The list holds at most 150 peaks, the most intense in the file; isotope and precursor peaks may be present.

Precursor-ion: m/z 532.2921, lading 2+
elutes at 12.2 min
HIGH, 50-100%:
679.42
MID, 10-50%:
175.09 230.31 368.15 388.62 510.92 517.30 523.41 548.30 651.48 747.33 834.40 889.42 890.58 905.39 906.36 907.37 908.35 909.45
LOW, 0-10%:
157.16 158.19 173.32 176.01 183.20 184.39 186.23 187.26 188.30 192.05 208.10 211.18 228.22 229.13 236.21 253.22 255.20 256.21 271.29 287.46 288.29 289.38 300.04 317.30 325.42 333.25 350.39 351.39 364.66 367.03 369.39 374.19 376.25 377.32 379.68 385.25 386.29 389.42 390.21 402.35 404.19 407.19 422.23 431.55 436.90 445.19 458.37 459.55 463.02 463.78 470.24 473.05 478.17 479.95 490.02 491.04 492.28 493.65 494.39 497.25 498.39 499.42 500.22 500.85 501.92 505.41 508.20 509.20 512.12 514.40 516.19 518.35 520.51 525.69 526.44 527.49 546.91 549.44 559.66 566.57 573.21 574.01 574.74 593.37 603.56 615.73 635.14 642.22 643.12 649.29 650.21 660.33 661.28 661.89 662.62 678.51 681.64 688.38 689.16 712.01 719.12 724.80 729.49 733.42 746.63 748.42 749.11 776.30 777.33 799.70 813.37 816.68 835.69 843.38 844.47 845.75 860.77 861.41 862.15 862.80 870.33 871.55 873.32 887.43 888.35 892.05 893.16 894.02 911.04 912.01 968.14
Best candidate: [+229.1629]-SSSGMPIR (very high, 99%)
Elemental formula: C41[13C]4H79N12[15N]O14S; Explained intensity: 51%; Bond coverage: 7 of 7; Observed mass: 1062.570 Da; Residues the ladder does not order: none
Annotation: y1 at 175.09, y3 at 385.25, y4 at 516.19, y5 at 573.21, y6 at 660.33, y7 at 747.33, b1 at 317.30, b2 at 404.19, b4 at 548.30, b5 at 679.42, b6 at 776.30, b7 at 889.42, y3-NH3 at 368.15, a2 at 376.25, a7 at 861.41, parent-H2O²⁺ at 523.41, b4 13C at 549.44, y7 13C at 748.42, b6 13C at 777.33, b7 13C at 890.58

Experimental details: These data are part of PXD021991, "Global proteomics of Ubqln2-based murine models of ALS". The study covers Homo sapiens and Mus musculus. The proteins underwent trypsin digestion. The experiment used CID for fragmentation. Fragments were measured at unit resolution, so match them within 0.5 m/z.